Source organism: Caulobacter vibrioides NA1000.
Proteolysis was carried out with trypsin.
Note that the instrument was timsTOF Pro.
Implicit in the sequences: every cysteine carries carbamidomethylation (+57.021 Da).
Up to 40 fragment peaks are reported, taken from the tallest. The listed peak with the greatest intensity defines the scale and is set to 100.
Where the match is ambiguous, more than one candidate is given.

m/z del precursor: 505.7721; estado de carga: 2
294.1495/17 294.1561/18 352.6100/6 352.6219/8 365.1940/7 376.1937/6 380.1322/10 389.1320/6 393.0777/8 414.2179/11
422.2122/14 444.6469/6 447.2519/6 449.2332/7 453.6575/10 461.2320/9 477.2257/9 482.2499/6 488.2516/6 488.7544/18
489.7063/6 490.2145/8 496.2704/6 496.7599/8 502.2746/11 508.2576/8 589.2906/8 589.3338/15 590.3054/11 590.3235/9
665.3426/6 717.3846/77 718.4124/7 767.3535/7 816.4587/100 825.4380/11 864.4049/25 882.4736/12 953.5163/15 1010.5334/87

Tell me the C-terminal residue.
R, arginine.

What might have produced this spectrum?
GHVQSVVER - 98%

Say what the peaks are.
816.4587 (y7), 1010.5334 (precursor), 717.3846 (y6), 294.1561 (b3), 589.3338 (y5), 953.5163 (y8), 422.2122 (b4), 590.3054 (b6-H2O), 496.7599 (precursor-H2O++), 365.1940 (internal HVQ)

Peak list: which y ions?
y5, y6, y7 and y8.

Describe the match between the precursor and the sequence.
Error in ppm: -0.8 (calculated m/z 505.7725).

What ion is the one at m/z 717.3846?
Ion y6 is the peak at m/z 717.3846: the last 6 residues (QSVVER), charge 1+.

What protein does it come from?
Beta sliding clamp (dnaN, B8GXP6), residues 15 to 23.